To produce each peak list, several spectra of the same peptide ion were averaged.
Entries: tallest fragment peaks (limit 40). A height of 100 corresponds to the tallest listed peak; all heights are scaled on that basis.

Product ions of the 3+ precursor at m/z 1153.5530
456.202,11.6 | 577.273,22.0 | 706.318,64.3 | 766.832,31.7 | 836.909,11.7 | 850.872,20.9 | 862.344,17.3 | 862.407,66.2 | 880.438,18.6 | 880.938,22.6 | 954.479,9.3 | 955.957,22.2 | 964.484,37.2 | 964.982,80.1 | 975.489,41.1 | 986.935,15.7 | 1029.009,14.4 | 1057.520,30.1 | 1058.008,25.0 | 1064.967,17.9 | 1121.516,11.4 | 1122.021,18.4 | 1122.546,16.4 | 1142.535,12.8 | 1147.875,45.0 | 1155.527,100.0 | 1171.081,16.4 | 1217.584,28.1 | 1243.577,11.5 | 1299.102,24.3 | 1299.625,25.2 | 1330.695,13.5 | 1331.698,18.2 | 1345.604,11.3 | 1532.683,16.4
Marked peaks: 577.27 (y5+) | 706.32 (y6+) | 862.41 (y8+) | 975.49 (y9+) | 1330.70 (y12+) | 836.91 (y15++) | 880.44 (y16++) | 964.48 (y18++) | 1029.01 (y19++) | 1057.52 (y20++) | 1171.08 (y22++) | 1299.63 (y24++) | 1345.60 (b12+) | 986.94 (b18++) | 1064.97 (b20++) | 1121.52 (b21++) | 1299.10 (b24++) | 955.96 (y18-NH3++) | 456.20 (b5-H2O+) | 1147.88 (parent-NH3+++) | 880.94 (y16++ 13C) | 964.98 (y18++ 13C) | 1058.01 (y20++ 13C) | 1122.02 (b21++ 13C) | 1331.70 (y12+ 13C)
Peptide: EASSVEEEKEVQGEPASWGVLNQIGVELDSDK
Reliability: 90%
Modifications: none; Molecular formula: C147H232N38O58; Monoisotopic mass: 3457.6373 Da; Explained intensity: 72%; Bond coverage: 14 of 31

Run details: organism=Zea mays. The method of fragmentation was CID.